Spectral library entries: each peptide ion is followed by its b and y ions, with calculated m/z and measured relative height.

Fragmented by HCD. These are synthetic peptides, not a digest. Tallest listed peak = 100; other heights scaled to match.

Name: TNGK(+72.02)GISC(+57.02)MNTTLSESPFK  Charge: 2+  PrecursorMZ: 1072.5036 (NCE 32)
147.113 ... 14% (y1)
216.098 ... 26% (b2)
273.119 ... 35% (b3)
294.181 ... 8% (y2)
391.234 ... 85% (y3)
473.235 ... 58% (b4)
478.266 ... 78% (y4)
505.264 ... 6% (y9++)
530.257 ... 33% (b5)
607.309 ... 23% (y5)
643.341 ... 25% (b6)
694.341 ... 100% (y6)
730.373 ... 5% (b7)
769.353 ... 2% (b14++)
807.425 ... 38% (y7)
807.879 ... 5% (y14++)
836.389 ... 1% (y15++)
908.472 ... 28% (y8)
964.958 ... 8% (y17++)
1009.520 ... 43% (y9)
1021.980 ... 4% (y18++)
1123.563 ... 52% (y10)
1254.604 ... 51% (y11)
1337.582 ... 1% (b12)
1671.772 ... 24% (y15)

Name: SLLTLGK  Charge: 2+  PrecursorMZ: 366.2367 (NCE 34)
147.113 ... 31% (y1)
201.123 ... 30% (b2)
204.134 ... 1% (y2)
314.207 ... 6% (b3)
317.218 ... 1% (y3)
418.266 ... 2% (y4)
531.350 ... 100% (y5)
644.434 ... 5% (y6)

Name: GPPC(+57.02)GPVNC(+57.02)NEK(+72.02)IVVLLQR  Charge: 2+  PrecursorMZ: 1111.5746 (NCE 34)
155.081 ... 100% (b2)
175.119 ... 81% (y1)
252.134 ... 30% (b3)
303.178 ... 24% (y2)
412.165 ... 16% (b4)
416.262 ... 46% (y3)
469.186 ... 21% (b5)
529.346 ... 79% (y4)
628.414 ... 81% (y5)
665.308 ... 13% (b7)
727.482 ... 85% (y6)
840.567 ... 34% (y7)
1040.683 ... 35% (y8)
1169.725 ... 19% (y9)
1283.768 ... 43% (y10)
1810.984 ... 34% (y15)

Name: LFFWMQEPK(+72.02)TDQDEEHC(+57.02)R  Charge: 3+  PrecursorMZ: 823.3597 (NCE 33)
175.119 ... 21% (y1)
261.160 ... 100% (b2)
408.228 ... 22% (b3)
594.307 ... 6% (b4)
725.348 ... 3% (b5)

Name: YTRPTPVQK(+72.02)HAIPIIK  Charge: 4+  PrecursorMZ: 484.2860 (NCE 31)
147.113 ... 84% (y1)
187.144 ... 4% (y3++)
211.113 ... 6% (b3++)
235.670 ... 6% (y4++)
259.640 ... 3% (b4++)
260.197 ... 45% (y2)
264.509 ... 1% (y7+++)
265.118 ... 9% (b2)
292.213 ... 1% (y5++)
310.164 ... 25% (b5++)
331.215 ... 2% (y8+++)
358.690 ... 15% (b6++)
373.281 ... 4% (y3)
396.261 ... 22% (y7++)
408.224 ... 3% (b7++)
421.219 ... 20% (b3)
439.275 ... 32% (y11+++)
451.242 ... 4% (b11+++)
470.334 ... 59% (y4)
488.937 ... 1% (b12+++)
496.319 ... 10% (y8++)
505.308 ... 1% (y13+++)
518.272 ... 4% (b4)
557.342 ... 21% (y14+++)
560.348 ... 19% (y9++)
572.311 ... 4% (b9++)
583.418 ... 9% (y5)
591.024 ... 100% (y15+++)
596.677 ... 1% (b15+++)
609.882 ... 24% (y10++)
619.320 ... 83% (b5)
640.841 ... 4% (b10++)
654.455 ... 23% (y6)
658.408 ... 46% (y11++)
676.359 ... 13% (b11++)
708.932 ... 2% (y12++)
732.902 ... 20% (b12++)
757.459 ... 10% (y13++)
781.428 ... 2% (b13++)
791.514 ... 21% (y7)
815.441 ... 4% (b7)
837.970 ... 2% (b14++)
943.500 ... 1% (b8)
991.630 ... 7% (y8)
1119.688 ... 3% (y9)
1143.616 ... 2% (b9)
1218.757 ... 1% (y10)
1280.675 ... 1% (b10)

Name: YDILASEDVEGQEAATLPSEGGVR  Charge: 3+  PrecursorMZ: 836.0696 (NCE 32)
175.119 ... 6% (y1)
279.098 ... 8% (b2)
331.209 ... 1% (y3)
351.182 ... 10% (y7++)
388.230 ... 7% (y4)
392.182 ... 21% (b3)
407.725 ... 3% (y8++)
505.266 ... 8% (b4)
517.273 ... 3% (y5)
576.303 ... 9% (b5)
604.305 ... 4% (y6)
663.335 ... 3% (b6)
686.347 ... 1% (y14++)
701.358 ... 100% (y7)
792.377 ... 1% (b7)
814.442 ... 10% (y8)
907.404 ... 6% (b8)
915.489 ... 23% (y9)
986.527 ... 14% (y10)
1006.473 ... 3% (b9)
1057.564 ... 6% (y11)
1135.515 ... 5% (b10)
1186.606 ... 4% (y12)
1192.537 ... 1% (b11)
1314.665 ... 1% (y13)
1320.595 ... 1% (b12)
1371.686 ... 1% (y14)
1449.638 ... 1% (b13)
1500.729 ... 1% (y15)
1520.675 ... 1% (b14)

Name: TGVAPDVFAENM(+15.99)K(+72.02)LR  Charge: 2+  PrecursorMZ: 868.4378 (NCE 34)
159.076 ... 14% (b2)
175.119 ... 79% (y1)
258.145 ... 100% (b3)
288.203 ... 12% (y2)
329.182 ... 21% (b4)
635.354 ... 24% (y4)
704.350 ... 19% (y11++)
749.397 ... 19% (y5)
878.440 ... 26% (y6)
949.477 ... 77% (y7)
987.478 ... 47% (b10)
1096.546 ... 67% (y8)
1195.614 ... 15% (y9)
1310.641 ... 16% (y10)
1407.694 ... 69% (y11)

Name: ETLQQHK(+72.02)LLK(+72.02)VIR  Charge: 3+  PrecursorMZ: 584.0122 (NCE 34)
175.119 ... 48% (y1)
231.098 ... 10% (b2)
288.203 ... 28% (y2)
294.197 ... 5% (y4++)
350.739 ... 3% (y5++)
387.271 ... 55% (y3)
575.869 ... 35% (y8++)
587.388 ... 100% (y4)
639.898 ... 6% (y9++)
700.472 ... 100% (y5)
703.928 ... 10% (y10++)
760.470 ... 33% (y11++)
810.993 ... 8% (y12++)
813.556 ... 69% (y6)
1013.672 ... 53% (y7)
1150.731 ... 26% (y8)
1163.642 ... 5% (b9)
1278.789 ... 10% (y9)

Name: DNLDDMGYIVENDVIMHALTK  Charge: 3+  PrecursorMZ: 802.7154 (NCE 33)
147.113 ... 12% (y1)
230.077 ... 100% (b2)
248.160 ... 11% (y2)
343.161 ... 8% (b3)
361.245 ... 7% (y3)
432.282 ... 14% (y4)
458.188 ... 10% (b4)
569.341 ... 26% (y5)
635.827 ... 4% (y11++)
685.361 ... 5% (y12++)
700.381 ... 22% (y6)
741.903 ... 6% (y13++)
813.465 ... 21% (y7)
851.945 ... 5% (y15++)
912.534 ... 11% (y8)
917.466 ... 3% (y16++)
1027.560 ... 9% (y9)
1141.603 ... 18% (y10)
1270.646 ... 38% (y11)
1369.714 ... 33% (y12)
1482.798 ... 16% (y13)
1702.883 ... 3% (y15)

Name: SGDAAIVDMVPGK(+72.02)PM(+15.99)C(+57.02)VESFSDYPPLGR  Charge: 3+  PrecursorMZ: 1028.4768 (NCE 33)
145.061 ... 2% (b2)
175.119 ... 9% (y1)
232.140 ... 17% (y2)
260.088 ... 14% (b3)
270.169 ... 3% (y5++)
331.125 ... 10% (b4)
345.224 ... 2% (y3)
402.162 ... 42% (b5)
442.277 ... 21% (y4)
515.246 ... 28% (b6)
539.330 ... 100% (y5)
614.314 ... 13% (b7)
702.393 ... 73% (y6)
729.341 ... 16% (b8)
817.420 ... 10% (y7)
860.382 ... 17% (b9)
904.452 ... 29% (y8)
959.450 ... 7% (b10)
1014.464 ... 3% (y17++)
1016.955 ... 2% (b19++)
1051.521 ... 16% (y9)
1113.525 ... 2% (b12)
1138.553 ... 33% (y10)
1267.595 ... 40% (y11)
1313.641 ... 1% (b13)
1366.664 ... 13% (y12)

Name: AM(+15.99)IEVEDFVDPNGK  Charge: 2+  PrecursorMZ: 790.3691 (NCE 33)
147.113 ... 15% (y1)
204.134 ... 6% (y2)
219.080 ... 64% (b2)
318.177 ... 6% (y3)
332.164 ... 19% (b3)
415.230 ... 100% (y4)
461.206 ... 16% (b4)
530.257 ... 25% (y5)
560.269 ... 3% (y10++)
560.275 ... 3% (b5)
629.325 ... 9% (y6)
776.394 ... 11% (y7)
891.421 ... 15% (y8)
1020.463 ... 23% (y9)
1119.532 ... 24% (y10)
1248.574 ... 16% (y11)
1361.658 ... 17% (y12)